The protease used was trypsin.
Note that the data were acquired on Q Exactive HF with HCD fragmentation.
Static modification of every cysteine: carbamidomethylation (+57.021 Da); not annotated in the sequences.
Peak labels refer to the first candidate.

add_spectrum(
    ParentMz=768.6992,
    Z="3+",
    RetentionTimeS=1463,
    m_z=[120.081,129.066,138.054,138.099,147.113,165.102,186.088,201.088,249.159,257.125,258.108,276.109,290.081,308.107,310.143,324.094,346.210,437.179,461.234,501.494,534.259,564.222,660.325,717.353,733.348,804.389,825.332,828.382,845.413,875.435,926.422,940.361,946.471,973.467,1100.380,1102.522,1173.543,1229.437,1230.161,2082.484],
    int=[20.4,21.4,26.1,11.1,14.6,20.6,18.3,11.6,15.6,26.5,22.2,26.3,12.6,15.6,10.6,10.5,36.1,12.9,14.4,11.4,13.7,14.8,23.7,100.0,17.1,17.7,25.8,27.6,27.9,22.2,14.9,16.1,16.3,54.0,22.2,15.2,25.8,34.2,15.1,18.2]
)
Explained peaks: y1 (147.113), y4 (346.210), y5 (461.234), y7 (660.325), y8 (717.353), y9 (845.413), y11 (973.467), y12 (1102.522), y13 (1173.543), b4 (534.259), b6 (733.348), b7 (804.389), b8 (875.435), b9 (946.471), y9-NH3 (828.382), a2 (249.159), int AG (129.066), int GQ (186.088), int AE (201.088), int AGQ (257.125), int EQ (258.108)
ID: LYEQAQAAAGQAEGAQGAQDAGAK, probability 99%
Elemental formula: C95H150N30O37
Calculated monoisotopic mass: 2303.0778 Da
Error: -0.9 ppm
Intensity explained: 61%
Bonds covered: 14 of 23
Stretches of unproven order: L1-Q4, A5-Q6, G10-Q11, G14-A15, A18-Q19, A21-A23